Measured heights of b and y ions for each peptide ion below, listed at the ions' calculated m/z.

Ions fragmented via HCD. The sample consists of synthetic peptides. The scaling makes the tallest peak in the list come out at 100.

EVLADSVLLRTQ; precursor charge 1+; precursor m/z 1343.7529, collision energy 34
147.076,1 y1
229.118,4 b2
248.124,2 y2
342.202,5 b3
404.225,4 y3
413.239,2 b4
517.309,3 y4
528.266,3 b5
615.298,7 b6
630.393,4 y5
714.367,7 b7
729.462,3 y6
816.494,100 y7
827.451,4 b8
931.521,4 y8
940.535,2 b9
1002.558,2 y9
1096.636,10 b10
1115.642,1 y10
1197.684,6 b11
1214.710,8 y11

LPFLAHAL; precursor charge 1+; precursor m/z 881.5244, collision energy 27
340.198,87 y3
358.213,23 b3
411.235,32 y4
524.319,25 y5
542.334,33 b5
671.388,20 y6
679.393,58 b6
750.430,100 b7

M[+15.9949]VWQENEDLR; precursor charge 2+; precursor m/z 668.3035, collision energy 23
175.119,5 y1
247.111,42 b2
288.203,25 y2
403.230,6 y3
433.190,36 b3
532.273,5 y4
545.252,31 y8++
561.249,11 b4
594.786,1 y9++
646.315,19 y5
690.292,7 b5
775.358,35 y6
804.334,2 b6
903.417,53 y7
933.377,2 b7
1048.404,8 b8
1089.496,100 y8
1161.488,2 b9
1188.564,4 y9

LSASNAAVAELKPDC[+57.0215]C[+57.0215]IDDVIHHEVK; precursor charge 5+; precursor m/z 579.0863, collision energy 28
147.113,13 y1
201.123,10 b2
246.181,14 y2
272.160,5 b3
381.716,5 y6++
473.235,8 b5
488.764,8 y8++
512.283,10 y4
544.273,32 b6
546.278,13 y9++
602.820,8 y10++
615.310,24 b7
622.294,10 y15+++
649.342,8 y5
659.989,16 y16+++
682.835,5 y11++
703.003,22 y17+++
726.682,100 y18+++
759.705,47 y19+++
762.426,11 y6
762.850,8 y12++
783.384,13 y20+++
868.890,38 y14++
1091.548,7 y9

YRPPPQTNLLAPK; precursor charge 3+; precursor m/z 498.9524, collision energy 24
147.113,10 y1
209.116,5 b3++
244.166,45 y2
257.642,63 b4++
271.189,2 y5++
306.169,32 b5++
315.203,29 y3
320.172,71 b2
328.211,2 y6++
370.198,57 b6++
378.734,8 y7++
417.224,35 b3
420.722,20 b7++
428.287,39 y4
477.743,12 b8++
491.290,6 y9++
514.277,5 b4
534.285,28 b9++
539.816,9 y10++
541.371,28 y5
588.343,58 y11++
590.827,8 b10++
626.346,12 b11++
655.414,47 y6
666.393,5 y12++
739.389,28 b6
756.461,100 y7
840.436,6 b7
884.520,12 y8
954.479,6 b8
981.573,6 y9
1067.563,2 b9

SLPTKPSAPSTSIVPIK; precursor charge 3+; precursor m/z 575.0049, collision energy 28
147.113,5 y1
201.123,20 b2
328.721,1 y6++
357.250,18 y3
379.245,2 y7++
456.318,7 y4
471.287,26 y9++
534.290,2 b11++
569.402,5 y5
598.848,5 y12++
656.434,10 y6
662.895,12 y13++
713.419,6 y14++
757.482,9 y7
761.946,100 y15++
782.441,5 b8
844.514,10 y8
941.567,10 y9
1067.573,2 b11
1099.636,2 y11
1196.688,28 y12

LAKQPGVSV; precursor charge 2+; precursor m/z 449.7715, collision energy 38
118.086,49 y1
185.128,17 b2
205.118,100 y2
269.671,1 b5++
298.182,4 b6++
304.187,3 y3
313.223,7 b3
361.208,1 y4
441.282,36 b4
458.261,74 y5
586.320,3 y6
595.356,11 b6
694.425,7 b7
714.414,9 y7
781.457,1 b8
785.452,6 y8

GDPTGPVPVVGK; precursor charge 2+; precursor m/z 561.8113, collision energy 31
147.113,3 y1
173.056,4 b2
204.134,14 y2
270.108,3 b3
303.203,10 y3
348.226,4 y7++
371.156,5 b4
376.737,2 y8++
402.271,1 y4
427.261,2 y9++
428.178,12 b5
475.787,100 y10++
499.324,45 y5
533.301,1 y11++
598.392,2 y6
624.299,4 b7
695.445,30 y7
752.466,60 y8
820.420,1 b9
853.514,30 y9
919.488,1 b10
950.567,6 y10

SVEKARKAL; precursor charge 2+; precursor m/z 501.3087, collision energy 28
132.102,60 y1
187.108,53 b2
343.737,16 y6++
408.259,86 y7++
435.761,79 b8++
457.793,23 y8++
558.372,58 y5
686.467,58 y6
815.510,100 y7

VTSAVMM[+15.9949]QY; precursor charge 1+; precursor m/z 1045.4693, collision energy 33
182.081,2 y1
201.123,18 b2
288.155,7 b3
310.140,60 y2
359.193,100 b4
457.175,83 y3
458.261,51 b5
588.216,30 y4
589.301,20 b6
687.284,7 y5
736.337,8 b7
864.395,3 b8

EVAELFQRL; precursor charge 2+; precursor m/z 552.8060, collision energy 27
132.102,1 y1
229.118,30 b2
288.203,15 y2
300.155,9 b3
338.711,5 y5++
403.232,3 y6++
416.262,30 y3
429.198,11 b4
438.751,7 y7++
487.259,2 b8++
488.285,1 y8++
542.282,4 b5
563.330,95 y4
676.414,79 y5
689.350,1 b6
805.457,41 y6
817.409,1 b7
876.494,100 y7
973.510,1 b8
975.562,1 y8

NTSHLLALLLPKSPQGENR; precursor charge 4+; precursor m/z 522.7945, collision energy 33
175.119,9 y1
289.162,6 y2
338.177,8 y9+++
350.672,4 y6++
394.188,4 y7++
425.743,4 b8++
440.189,5 b4
458.236,10 y8++
475.226,9 y4
482.285,2 b9++
506.762,100 y9++
553.273,8 b5
563.304,25 y10++
619.846,7 y11++
666.357,11 b6
676.388,3 y12++
700.337,35 y6
711.907,3 y13++
737.394,36 b7
787.369,49 y7
850.478,33 b8
915.464,6 y8
963.562,15 b9
1012.517,14 y9

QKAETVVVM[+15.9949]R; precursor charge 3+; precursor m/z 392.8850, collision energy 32
175.119,37 y1
211.115,6 y3++
257.161,2 b2
260.649,7 y4++
279.648,2 b5++
310.183,2 y5++
322.154,32 y2
328.198,6 b3
329.182,3 b6++
421.223,100 y3
520.291,85 y4
558.288,12 b5
619.360,6 y5
657.357,7 b6
720.407,2 y6
756.425,1 b7

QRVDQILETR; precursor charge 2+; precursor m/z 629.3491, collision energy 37
175.119,39 y1
276.167,100 y2
285.167,11 b2
314.164,5 b5++
370.706,2 b6++
384.235,3 b3
405.209,11 y3
499.262,49 b4
518.293,17 y4
565.320,3 y9++
627.321,24 b5
631.377,13 y5
740.405,22 b6
759.436,43 y6
853.489,16 b7
874.463,23 y7
973.531,30 y8
982.532,35 b8
1083.579,3 b9